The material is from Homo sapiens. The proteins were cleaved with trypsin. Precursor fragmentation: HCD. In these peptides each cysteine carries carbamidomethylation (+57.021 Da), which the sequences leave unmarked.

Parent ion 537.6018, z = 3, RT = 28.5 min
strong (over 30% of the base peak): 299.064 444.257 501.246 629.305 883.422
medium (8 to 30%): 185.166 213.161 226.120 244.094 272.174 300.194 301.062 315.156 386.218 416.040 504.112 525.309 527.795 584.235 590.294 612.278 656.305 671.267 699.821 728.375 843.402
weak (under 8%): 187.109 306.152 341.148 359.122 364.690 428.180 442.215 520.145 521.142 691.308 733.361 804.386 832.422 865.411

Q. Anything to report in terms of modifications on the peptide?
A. No reportable modification.

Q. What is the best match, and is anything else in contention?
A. VLSPQDQDVQDNPR
Certainty: 99%

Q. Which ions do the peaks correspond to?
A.
| m/z | ion |
|---|---|
| 272.174 | y2 |
| 386.218 | y3 |
| 501.246 | y4 |
| 629.305 | y5 |
| 315.156 | y5++ |
| 728.375 | y6 |
| 364.690 | y6++ |
| 843.402 | y7 |
| 656.305 | y11++ |
| 699.821 | y12++ |
| 213.161 | b2 |
| 300.194 | b3 |
| 525.309 | b5 |
| 883.422 | b8 |
| 612.278 | y5-NH3 |
| 306.152 | y5-H2O++ |
| 691.308 | y12-NH3++ |
| 865.411 | b8-H2O |
| 185.166 | a2 |
| 226.120 | int. PQ |
| 244.094 | int. QD |
| 341.148 | int. PQD |
| 359.122 | int. DQD |
| 428.180 | int. SPQD |
| 584.235 | int. PQDQD |